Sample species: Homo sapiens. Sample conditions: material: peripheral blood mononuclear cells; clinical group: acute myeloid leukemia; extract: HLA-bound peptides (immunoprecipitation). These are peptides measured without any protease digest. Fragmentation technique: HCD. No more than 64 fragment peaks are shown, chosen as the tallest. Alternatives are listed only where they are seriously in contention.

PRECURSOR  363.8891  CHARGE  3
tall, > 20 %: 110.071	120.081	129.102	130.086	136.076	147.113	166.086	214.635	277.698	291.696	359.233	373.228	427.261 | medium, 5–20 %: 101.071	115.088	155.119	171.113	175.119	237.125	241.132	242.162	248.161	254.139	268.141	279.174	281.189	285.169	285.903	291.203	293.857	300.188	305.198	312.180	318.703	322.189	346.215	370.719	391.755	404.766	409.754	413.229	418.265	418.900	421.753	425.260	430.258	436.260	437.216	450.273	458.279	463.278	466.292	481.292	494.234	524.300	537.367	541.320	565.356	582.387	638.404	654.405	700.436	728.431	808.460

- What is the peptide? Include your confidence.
  QRQKIKAAF
Match probability: 0.99

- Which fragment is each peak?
  imm. F at 120.081 | y1 at 166.086 | b4 at 541.320 | b2-NH3 at 268.141 | b7-H2O++ at 418.265 | b5 at 654.405 | b5-H2O++ at 318.703 | y8++ at 481.292 | y4 at 436.260 | b4-NH3 at 524.300 | a1 at 101.071 | b2 at 285.169 | b6++ at 391.755 | y2 at 237.125 | b3 at 413.229

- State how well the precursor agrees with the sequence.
  The calculated value is m/z 363.8891, and the resulting error is 0.0 ppm.

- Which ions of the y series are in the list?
  y1, y2, y4 and y8.

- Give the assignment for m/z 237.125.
  For m/z 237.125, the assignment is y2: the last 2 residues (AF), charge 1+.